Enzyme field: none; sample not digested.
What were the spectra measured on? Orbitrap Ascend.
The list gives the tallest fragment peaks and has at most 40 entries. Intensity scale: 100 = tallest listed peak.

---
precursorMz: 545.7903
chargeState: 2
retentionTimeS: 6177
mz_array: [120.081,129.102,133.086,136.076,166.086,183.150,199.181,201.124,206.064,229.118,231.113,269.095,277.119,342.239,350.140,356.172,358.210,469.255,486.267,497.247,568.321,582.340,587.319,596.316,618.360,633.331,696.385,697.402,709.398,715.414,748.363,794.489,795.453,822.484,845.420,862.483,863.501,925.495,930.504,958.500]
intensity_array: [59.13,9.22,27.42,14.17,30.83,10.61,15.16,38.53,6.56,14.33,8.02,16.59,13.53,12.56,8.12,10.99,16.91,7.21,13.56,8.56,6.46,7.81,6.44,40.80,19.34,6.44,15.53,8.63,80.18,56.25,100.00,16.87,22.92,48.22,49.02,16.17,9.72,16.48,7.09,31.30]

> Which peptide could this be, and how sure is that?
REPNVLICF
Probability: 99%
Not ruled out: none found

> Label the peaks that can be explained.
F immonium 120.081
y1 166.086
y2 269.095
a4 469.255
b4 497.247
a5 568.321
b5 596.316
b6 709.398
a7 794.489
b7 822.484
b8 925.495